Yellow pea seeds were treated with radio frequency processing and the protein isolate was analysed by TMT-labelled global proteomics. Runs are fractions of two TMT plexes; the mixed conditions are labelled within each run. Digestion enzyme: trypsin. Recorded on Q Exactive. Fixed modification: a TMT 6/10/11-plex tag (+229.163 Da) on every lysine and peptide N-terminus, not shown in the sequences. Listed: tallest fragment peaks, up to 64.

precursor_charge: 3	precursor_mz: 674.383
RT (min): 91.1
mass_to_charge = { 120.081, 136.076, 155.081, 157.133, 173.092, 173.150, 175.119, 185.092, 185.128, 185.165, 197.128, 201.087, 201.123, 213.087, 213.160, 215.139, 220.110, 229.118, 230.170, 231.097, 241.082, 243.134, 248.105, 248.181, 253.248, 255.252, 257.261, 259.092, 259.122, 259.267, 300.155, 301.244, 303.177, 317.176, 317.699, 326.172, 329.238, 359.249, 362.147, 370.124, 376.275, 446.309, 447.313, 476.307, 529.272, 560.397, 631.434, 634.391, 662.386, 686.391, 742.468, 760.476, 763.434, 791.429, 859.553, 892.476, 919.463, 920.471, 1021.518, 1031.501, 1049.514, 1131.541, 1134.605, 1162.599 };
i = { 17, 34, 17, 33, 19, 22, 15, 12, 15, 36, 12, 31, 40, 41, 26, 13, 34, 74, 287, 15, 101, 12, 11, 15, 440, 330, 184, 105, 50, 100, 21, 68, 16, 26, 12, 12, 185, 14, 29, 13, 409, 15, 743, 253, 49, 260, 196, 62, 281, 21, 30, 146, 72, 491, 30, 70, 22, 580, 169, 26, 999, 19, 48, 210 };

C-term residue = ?
The residue is lysine (K).

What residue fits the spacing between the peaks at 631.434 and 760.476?
That is a gap of 129.042, so it matches glutamate (E) (residue mass 129.043).

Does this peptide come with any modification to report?
Modifications to report: none.

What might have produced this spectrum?
VFWEEELVEAIAK
Probability correct: 99%

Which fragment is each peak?
F immonium (120.081); int. AI-28 (157.133); int. EA-28 (173.092); int. AI (185.128); int. LV-28 (185.165); int. EA (201.087); int. VE-28 (201.123); int. LV (213.160); int. EL-28 (215.139); int. VE (229.118); whole tag (230.170); int. EE-28 (231.097); int. EE-18 (241.082); int. EL (243.134); int. EE (259.092); int. VEA (300.155); a1 (301.244); b1 (329.238); y1-17 (359.249); y1 (376.275); y2 (447.313); b2 (476.307); y3 (560.397); y4 (631.434); a3 (634.391); b3 (662.386); y5-18 (742.468); y5 (760.476); a4 (763.434); b4 (791.429); y6 (859.553); a5 (892.476); b5 (920.471); a6 (1021.518); b6-18 (1031.501); b6 (1049.514); a7 (1134.605); b7 (1162.599)